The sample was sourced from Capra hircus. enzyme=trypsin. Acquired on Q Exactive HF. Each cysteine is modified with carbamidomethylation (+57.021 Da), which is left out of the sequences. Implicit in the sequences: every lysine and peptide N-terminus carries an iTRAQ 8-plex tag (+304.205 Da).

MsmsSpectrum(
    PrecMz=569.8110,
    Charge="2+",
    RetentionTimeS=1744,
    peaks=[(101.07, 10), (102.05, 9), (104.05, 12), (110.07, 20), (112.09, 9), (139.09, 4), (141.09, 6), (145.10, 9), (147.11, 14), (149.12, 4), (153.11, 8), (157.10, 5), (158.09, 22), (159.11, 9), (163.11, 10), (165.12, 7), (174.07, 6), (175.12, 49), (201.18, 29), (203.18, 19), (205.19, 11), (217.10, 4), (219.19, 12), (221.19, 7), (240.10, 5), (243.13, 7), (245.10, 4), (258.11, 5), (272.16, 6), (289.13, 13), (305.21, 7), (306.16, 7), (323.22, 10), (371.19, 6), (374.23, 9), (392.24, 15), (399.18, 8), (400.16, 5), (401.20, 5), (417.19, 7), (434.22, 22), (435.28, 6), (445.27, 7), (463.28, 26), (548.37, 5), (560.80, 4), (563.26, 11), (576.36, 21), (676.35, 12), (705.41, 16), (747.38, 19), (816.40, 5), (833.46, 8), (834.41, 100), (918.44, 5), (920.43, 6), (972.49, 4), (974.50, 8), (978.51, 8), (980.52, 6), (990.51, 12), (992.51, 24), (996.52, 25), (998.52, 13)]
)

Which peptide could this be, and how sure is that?
1. SALEQMR (confidence 0.99)

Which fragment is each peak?
Imm-Q = 101.07 | Imm-E = 102.05 | Imm-M = 104.05 | Imm-R-NH3 = 112.09 | y1-NH3+ = 158.09 | y1+ = 175.12 | y2-NH3+ = 289.13 | y2+ = 306.16 | int. LEQ = 371.19 | b1+ = 392.24 | y3-NH3+ = 417.19 | y3+ = 434.22 | a2+ = 435.28 | b2-H2O+ = 445.27 | b2+ = 463.28 | a3+ = 548.37 | p-H2O++ = 560.80 | y4+ = 563.26 | b3+ = 576.36 | y5+ = 676.35 | b4+ = 705.41 | y6+ = 747.38 | b5+ = 833.46

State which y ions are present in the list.
y1, y2, y3, y4, y5 and y6.

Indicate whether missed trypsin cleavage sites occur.
None.

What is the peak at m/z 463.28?
The ion b2+ gives the peak at m/z 463.28; it corresponds to the first 2 residues (SA), charge 1+.

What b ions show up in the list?
b1, b2, b3, b4 and b5.